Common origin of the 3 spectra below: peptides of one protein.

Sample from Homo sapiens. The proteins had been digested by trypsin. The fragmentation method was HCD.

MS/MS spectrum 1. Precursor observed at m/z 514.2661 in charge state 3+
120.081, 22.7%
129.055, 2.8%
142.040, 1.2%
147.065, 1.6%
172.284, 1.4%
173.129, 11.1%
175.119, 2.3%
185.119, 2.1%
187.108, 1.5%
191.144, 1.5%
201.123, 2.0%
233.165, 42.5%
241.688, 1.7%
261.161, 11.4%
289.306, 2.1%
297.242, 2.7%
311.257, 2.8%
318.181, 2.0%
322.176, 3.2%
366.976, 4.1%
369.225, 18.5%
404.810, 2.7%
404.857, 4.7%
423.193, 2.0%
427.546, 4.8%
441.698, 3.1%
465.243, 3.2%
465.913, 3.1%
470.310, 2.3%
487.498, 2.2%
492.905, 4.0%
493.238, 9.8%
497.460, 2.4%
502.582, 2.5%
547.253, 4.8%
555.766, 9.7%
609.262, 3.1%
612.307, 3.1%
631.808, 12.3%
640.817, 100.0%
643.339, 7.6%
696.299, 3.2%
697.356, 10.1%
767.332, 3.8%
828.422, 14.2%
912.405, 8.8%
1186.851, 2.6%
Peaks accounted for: y(1)+ = 175.119, y(3)+ = 369.225, y(3)++ = 185.119, y(5)+ = 643.339, y(5)++ = 322.176, y(9)++ = 555.766, y(10)++ = 612.307, y(11)++ = 640.817, y(11)+++ = 427.546, y(12)++ = 697.356, y(12)+++ = 465.243, b(2)+ = 261.161, b(3)+ = 318.181, y(9)-NH3++ = 547.253, y(11)-H2O++ = 631.808, a(2)+ = 233.165, imm(F) = 120.081
Sequence: FLGLQSHDHHPPR
Confidence: 99%

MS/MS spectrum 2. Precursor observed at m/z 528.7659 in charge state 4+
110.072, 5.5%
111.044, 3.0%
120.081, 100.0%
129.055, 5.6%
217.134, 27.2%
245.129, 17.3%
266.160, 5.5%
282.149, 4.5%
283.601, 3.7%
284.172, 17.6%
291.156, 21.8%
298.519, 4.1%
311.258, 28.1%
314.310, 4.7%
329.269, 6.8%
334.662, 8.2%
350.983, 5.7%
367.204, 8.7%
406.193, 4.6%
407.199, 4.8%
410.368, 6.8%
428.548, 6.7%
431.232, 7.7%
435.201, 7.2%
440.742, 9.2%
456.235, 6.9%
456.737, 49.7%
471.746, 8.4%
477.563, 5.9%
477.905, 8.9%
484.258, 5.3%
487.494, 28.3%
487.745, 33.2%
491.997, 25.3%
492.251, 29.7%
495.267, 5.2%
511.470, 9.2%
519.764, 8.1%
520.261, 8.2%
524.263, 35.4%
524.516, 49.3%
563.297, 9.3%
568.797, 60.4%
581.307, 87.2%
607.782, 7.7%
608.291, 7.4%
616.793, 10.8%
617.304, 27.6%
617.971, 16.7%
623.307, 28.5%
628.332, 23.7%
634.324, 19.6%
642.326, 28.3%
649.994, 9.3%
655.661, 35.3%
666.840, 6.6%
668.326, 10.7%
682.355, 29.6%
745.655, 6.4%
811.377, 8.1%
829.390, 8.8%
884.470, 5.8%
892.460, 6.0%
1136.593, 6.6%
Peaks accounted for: y(2)+ = 284.172, y(4)+ = 484.258, y(5)+ = 581.307, y(5)++ = 291.156, y(6)+ = 682.355, y(7)+ = 829.390, y(11)++ = 616.793, y(17)+++ = 623.307, y(18)+++ = 655.661, y(18)++++ = 491.997, b(2)+ = 245.129, b(6)++ = 334.662, b(8)++ = 440.742, b(11)+ = 1136.593, b(11)++ = 568.797, b(12)++ = 642.326, y(2)-H2O+ = 266.160, y(5)-H2O+ = 563.297, y(5)-H2O++ = 282.149, y(7)-H2O+ = 811.377, y(7)-H2O++ = 406.193, y(11)-H2O++ = 607.782, a(2)+ = 217.134, p-H2O++++ = 524.263, internal-PAEH = 435.201, imm(H) = 110.072, imm(F) = 120.081, y(18)++++ isotope = 492.251, p-H2O++++ isotope = 524.516
Sequence: FPSAQHLVQAGFM(ox)TPAEHK
Confidence: 99%

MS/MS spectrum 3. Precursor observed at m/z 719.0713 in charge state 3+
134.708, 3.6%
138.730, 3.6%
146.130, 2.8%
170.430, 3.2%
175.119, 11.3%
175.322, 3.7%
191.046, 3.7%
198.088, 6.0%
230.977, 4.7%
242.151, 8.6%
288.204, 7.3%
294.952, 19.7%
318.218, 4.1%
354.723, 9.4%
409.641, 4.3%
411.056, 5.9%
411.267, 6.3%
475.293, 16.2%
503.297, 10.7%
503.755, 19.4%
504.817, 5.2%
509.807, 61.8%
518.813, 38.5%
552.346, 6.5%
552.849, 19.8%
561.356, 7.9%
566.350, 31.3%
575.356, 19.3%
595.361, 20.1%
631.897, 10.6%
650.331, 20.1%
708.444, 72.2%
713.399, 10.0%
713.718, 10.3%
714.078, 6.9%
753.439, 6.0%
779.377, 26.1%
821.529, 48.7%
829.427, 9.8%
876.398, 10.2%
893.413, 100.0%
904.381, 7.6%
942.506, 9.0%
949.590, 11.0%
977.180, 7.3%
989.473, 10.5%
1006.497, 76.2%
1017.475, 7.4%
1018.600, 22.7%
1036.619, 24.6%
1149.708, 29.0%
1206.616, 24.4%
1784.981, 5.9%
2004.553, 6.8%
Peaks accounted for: y(1)+ = 175.119, y(2)+ = 288.204, y(4)+ = 503.297, y(5)+ = 650.331, y(6)+ = 779.377, y(7)+ = 893.413, y(8)+ = 1006.497, y(8)++ = 503.755, y(10)+ = 1206.616, b(5)+ = 595.361, b(6)+ = 708.444, b(6)++ = 354.723, b(7)+ = 821.529, b(7)++ = 411.267, b(8)+ = 949.590, b(8)++ = 475.293, b(9)+ = 1036.619, b(9)++ = 518.813, b(10)+ = 1149.708, b(10)++ = 575.356, b(11)++ = 631.897, b(13)++ = 753.439, y(7)-NH3+ = 876.398, y(8)-CH4SO+ = 942.506, y(8)-NH3+ = 989.473, b(9)-H2O+ = 1018.600, b(9)-H2O++ = 509.807, b(10)-H2O++ = 566.350, p-NH3+++ = 713.399, internal-LQ = 242.151
Sequence: IRDPILLQSLLNEM(ox)NTLR
Confidence: 99%

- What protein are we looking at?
  Bestrophin-1 (BEST1, O76090).

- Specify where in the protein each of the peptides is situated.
  FPSAQHLVQAGFMTPAEHK (151-169), IRDPILLQSLLNEMNTLR (201-218), FLGLQSHDHHPPR (393-405).

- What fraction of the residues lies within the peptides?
  50/585 residues (9%).